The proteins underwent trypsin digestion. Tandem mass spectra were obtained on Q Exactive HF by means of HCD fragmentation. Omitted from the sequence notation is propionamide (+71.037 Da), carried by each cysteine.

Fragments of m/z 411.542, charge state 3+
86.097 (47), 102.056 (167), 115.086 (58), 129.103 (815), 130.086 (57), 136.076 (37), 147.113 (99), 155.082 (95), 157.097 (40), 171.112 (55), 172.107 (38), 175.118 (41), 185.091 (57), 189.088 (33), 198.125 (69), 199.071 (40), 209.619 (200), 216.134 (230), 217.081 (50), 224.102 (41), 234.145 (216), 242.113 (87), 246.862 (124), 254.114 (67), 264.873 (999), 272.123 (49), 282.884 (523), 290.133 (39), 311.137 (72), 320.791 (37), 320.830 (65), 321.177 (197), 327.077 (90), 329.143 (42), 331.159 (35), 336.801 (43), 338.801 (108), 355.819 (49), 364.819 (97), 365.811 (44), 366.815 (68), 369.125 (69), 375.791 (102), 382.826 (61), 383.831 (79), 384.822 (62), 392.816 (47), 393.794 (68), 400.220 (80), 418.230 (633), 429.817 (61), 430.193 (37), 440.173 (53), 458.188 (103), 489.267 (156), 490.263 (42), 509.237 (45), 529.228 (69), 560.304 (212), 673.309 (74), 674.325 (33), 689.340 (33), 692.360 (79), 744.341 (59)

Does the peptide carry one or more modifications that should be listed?
No, none to report.

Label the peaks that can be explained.
y1: 147.113
y2: 234.145
y3: 321.177
y4: 418.230
y4++: 209.619
b3: 331.159
y1-H2O: 129.103
y1-NH3: 130.086
y4-H2O: 400.220
a2: 216.134
int. PSS-H2O: 254.114
int. PSS: 272.123
Imm-L/I: 86.097

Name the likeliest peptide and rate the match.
{"KDSQQDIPSSK": "secure"}

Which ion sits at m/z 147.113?
That's y1 at m/z 147.113, in other words the last residue (K), charge 1+.